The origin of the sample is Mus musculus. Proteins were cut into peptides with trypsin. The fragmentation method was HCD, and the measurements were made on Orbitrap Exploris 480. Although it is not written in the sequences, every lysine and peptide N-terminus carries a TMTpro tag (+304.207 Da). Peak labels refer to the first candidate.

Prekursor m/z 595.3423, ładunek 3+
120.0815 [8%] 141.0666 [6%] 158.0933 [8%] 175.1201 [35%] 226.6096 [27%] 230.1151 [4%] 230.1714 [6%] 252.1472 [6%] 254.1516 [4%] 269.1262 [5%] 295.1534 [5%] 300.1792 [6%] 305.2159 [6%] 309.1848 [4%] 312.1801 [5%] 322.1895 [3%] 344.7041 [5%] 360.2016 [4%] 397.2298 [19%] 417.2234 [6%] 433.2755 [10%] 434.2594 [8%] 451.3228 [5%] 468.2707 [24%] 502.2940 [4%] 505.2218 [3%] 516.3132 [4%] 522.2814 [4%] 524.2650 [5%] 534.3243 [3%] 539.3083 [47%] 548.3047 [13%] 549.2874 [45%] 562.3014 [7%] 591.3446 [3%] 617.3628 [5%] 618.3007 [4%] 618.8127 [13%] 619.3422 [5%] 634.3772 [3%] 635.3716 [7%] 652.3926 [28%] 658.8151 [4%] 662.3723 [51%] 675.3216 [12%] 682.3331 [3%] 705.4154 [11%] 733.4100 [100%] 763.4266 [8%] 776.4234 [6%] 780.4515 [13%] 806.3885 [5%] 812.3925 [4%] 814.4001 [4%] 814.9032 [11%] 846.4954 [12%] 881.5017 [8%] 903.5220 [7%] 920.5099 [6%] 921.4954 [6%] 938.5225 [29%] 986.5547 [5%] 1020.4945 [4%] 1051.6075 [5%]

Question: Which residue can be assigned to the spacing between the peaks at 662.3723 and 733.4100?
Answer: The interval measures 71.0377 and matches alanine (A), residue mass 71.0371.

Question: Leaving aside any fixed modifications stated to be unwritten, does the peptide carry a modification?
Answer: No, none to report.

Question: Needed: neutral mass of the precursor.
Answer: 1783.005 Da, i.e. (m/z − 1.00728) × 3.

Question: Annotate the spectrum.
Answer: y1+ (175.1201), y2+ (312.1801), y4+ (468.2707), y5+ (539.3083), y6+ (652.3926), y7+ (780.4515), y8+ (881.5017), y9+ (938.5225), y10+ (1051.6075), b1+ (434.2594), b2+ (549.2874), b3+ (662.3723), b4+ (733.4100), b5+ (846.4954), b6+ (903.5220), y1-NH3+ (158.0933), y2-NH3+ (295.1534), y5-NH3+ (522.2814), y6-NH3+ (635.3716), y7-NH3+ (763.4266), y9-H2O+ (920.5099), y9-NH3+ (921.4954), b7-H2O+ (986.5547), a3+ (634.3772), a4+ (705.4154), int TQ (230.1151), cleaved tag (305.2159)

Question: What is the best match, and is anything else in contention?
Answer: EDLALGTQLAGVHR (confidence 0.99)